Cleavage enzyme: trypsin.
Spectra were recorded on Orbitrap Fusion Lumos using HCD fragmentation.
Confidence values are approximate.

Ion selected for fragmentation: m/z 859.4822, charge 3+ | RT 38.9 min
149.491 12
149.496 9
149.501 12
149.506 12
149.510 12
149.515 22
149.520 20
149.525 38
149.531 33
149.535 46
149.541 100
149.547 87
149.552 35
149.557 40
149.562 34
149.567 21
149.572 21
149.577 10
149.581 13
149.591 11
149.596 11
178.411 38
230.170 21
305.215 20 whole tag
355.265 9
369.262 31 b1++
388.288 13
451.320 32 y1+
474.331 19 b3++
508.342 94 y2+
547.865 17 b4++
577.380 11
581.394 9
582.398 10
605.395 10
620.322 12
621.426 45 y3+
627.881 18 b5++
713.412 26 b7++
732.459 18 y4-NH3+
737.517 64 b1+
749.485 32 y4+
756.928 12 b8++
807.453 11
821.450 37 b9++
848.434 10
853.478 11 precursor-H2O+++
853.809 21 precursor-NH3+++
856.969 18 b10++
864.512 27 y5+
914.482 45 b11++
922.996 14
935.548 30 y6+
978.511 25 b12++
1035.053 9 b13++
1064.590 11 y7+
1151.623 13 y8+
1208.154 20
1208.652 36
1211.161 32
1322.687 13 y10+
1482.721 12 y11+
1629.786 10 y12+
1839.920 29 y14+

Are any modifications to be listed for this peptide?
Yes. To report: a TMTpro tag on the N-terminus, a TMTpro tag on K1, carbamidomethylation on C5 and a TMTpro tag on K15.

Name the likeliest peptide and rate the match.
(tmtpro)-K(tmtpro)PLFC(cam)GNSEADQLGK(tmtpro) (firm)

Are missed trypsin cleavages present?
Zero.

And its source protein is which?
Cyclin-dependent kinase 4 (CDK4, P11802), residues 211 to 225.

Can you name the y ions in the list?
y1, y2, y3, y4, y5, y6, y7, y8, y10, y11, y12 and y14.